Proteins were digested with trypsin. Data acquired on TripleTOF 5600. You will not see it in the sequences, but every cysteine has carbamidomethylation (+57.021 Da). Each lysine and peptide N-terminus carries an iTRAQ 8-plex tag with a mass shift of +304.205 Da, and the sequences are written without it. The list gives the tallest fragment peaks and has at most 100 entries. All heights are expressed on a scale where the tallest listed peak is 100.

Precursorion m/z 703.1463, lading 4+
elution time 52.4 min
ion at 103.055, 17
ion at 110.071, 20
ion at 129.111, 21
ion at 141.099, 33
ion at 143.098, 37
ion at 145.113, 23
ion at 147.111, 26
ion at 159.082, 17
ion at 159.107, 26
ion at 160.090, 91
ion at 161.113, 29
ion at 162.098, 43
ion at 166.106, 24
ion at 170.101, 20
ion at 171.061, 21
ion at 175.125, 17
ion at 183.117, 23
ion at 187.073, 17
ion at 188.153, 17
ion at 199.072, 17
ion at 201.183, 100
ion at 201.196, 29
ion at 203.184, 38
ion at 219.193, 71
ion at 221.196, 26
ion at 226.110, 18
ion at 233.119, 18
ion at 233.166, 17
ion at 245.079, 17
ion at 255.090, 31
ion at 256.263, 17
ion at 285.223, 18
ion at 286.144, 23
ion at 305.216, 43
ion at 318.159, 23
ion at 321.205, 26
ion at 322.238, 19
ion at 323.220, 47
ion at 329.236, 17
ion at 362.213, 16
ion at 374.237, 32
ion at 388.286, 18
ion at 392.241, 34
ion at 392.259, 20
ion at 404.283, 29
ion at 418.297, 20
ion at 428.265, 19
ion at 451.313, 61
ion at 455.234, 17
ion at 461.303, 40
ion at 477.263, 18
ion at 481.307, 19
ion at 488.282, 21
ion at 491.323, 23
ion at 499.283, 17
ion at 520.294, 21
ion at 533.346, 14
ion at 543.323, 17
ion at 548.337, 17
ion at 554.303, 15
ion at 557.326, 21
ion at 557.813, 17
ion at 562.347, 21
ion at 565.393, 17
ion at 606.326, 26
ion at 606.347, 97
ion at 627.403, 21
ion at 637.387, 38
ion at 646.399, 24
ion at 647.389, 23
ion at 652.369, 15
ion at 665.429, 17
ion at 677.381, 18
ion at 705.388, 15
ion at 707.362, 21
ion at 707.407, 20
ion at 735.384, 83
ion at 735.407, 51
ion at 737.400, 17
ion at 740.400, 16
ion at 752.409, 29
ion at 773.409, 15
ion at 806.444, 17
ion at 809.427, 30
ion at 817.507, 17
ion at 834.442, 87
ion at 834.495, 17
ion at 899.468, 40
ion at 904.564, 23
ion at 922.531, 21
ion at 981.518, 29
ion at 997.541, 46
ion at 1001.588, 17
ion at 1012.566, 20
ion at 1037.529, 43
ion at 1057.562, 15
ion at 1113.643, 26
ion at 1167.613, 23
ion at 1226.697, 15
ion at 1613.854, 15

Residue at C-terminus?
Residue: glycine (G).

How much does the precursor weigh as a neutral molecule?
Mass (neutral) 2808.556 Da, computed as (m/z − 1.00728) × 4.

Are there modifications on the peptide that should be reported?
No, there is none to report.

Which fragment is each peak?
y3 +KEG at 637.387, y4 +D at 752.409, y5 +F at 899.468, y6 +I at 1012.566, y9+++ +VVK at 548.337, y14+++ at 735.407, b1 +S at 392.241, b3 +VD at 606.347, b4 +E at 735.384, b5 +V at 834.442, b6 +F at 981.518, y2-H2O at 187.073

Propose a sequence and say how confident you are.
SVDEVFGEVVKIFDKEG
Probability correct: 99%